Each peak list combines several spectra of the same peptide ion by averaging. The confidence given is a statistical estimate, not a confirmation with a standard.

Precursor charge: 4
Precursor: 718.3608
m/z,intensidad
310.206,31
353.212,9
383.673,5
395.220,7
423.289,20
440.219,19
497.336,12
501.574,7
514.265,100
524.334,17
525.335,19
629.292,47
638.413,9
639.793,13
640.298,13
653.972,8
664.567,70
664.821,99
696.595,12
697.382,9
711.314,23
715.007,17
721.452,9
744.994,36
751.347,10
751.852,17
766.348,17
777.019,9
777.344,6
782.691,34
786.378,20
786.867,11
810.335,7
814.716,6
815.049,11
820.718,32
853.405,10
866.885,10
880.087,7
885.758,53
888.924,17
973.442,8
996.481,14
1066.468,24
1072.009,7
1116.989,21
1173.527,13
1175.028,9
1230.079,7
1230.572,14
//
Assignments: 514.265 [y5]; 664.821 [y24⁴⁺ M+1]; 664.567 [y24⁴⁺]; 885.758 [y24³⁺]; 629.292 [y6]; 744.994 [y20³⁺]; 782.691 [y21³⁺]; 310.206 [internal-PVI]; 1066.468 [y19²⁺]; 711.314 [y19³⁺]; 1116.989 [y20²⁺]; 786.378 [b21³⁺]; 423.289 [internal-PVIL]; 440.219 [y8²⁺]; 525.335 [b5]; 751.852 [y13²⁺ M+1]; 524.334 [internal-PVILT]; 766.348 [y7]; 996.481 [b18²⁺]; 1230.572 [y22²⁺ M+1]; 640.298 [y23⁴⁺]; 1173.527 [y21²⁺]; 696.595 [y25⁴⁺]; 497.336 [a5]; 786.867 [y14²⁺]; 751.347 [y13²⁺]; 853.405 [y23³⁺]; 866.885 [y15²⁺]; 721.452 [b7-H2O]; 638.413 [b6]; 395.220 [b4-NH3]; 1230.079 [y22²⁺]; 383.673 [y7²⁺]
Interpretation: SKPVILTGNLN[Deamidated]C[Carbamidomethyl]AHQEIDIHDPAGNR (50%); alternatively SKPVILTGN[Deamidated]LNC[Carbamidomethyl]AHQEIDIHDPAGNR (45%)

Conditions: Organism(s): Zea mays. Fragmentation was done with CID.